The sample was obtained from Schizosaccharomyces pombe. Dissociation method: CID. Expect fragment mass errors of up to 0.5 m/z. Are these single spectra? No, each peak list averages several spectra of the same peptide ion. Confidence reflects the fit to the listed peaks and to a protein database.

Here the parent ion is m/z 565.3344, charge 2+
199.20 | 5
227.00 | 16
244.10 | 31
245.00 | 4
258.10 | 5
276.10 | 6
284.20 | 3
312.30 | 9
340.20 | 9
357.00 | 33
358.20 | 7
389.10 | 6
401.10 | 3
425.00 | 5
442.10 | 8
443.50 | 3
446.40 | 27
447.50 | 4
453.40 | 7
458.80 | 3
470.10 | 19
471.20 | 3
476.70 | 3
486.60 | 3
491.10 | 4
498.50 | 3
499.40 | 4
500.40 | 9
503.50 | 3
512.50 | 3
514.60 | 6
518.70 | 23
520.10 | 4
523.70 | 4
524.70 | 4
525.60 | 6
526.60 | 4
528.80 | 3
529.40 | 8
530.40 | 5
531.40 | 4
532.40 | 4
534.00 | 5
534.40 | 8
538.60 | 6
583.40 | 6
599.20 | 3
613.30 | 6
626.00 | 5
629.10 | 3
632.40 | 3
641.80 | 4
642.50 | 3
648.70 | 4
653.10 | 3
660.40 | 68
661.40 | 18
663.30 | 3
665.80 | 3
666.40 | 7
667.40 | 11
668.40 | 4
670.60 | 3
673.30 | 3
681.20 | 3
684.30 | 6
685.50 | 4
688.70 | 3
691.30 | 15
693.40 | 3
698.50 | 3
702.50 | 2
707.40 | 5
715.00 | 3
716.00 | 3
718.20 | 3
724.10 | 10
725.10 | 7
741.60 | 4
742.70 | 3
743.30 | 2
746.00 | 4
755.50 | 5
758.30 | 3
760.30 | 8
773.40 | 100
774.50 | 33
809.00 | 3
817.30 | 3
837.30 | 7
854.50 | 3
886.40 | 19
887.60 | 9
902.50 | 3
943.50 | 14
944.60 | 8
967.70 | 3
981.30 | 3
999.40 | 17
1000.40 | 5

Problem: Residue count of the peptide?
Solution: It has 10 residues.

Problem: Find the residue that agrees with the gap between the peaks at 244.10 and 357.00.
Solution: The spacing of 112.90 matches leucine or isoleucine (L/I), whose residue mass is 113.08.

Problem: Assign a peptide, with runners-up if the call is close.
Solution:
1. WGIILTGIEK, probability 99%

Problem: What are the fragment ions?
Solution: 244.10 (b2), 276.10 (y2), 357.00 (b3), 389.10 (y3), 442.10 (a4), 446.40 (y4), 447.50 (y4 13C), 470.10 (b4), 471.20 (b4 13C), 583.40 (b5), 660.40 (y6), 661.40 (y6 13C), 666.40 (b6-H2O), 684.30 (b6), 773.40 (y7), 774.50 (y7 13C), 854.50 (b8), 886.40 (y8), 887.60 (y8 13C), 943.50 (y9), 944.60 (y9 13C)

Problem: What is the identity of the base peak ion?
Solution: What appears at m/z 773.40 is y7, namely the last 7 residues (ILTGIEK), charge 1+.

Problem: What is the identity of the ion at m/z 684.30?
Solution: m/z: 684.30 | Ion: b6 | Description: the first 6 residues (WGIILT), charge 1+

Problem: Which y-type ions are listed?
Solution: y2, y3, y4, y6, y7, y8 and y9.

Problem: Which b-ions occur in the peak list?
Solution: b2, b3, b4, b5, b6 and b8.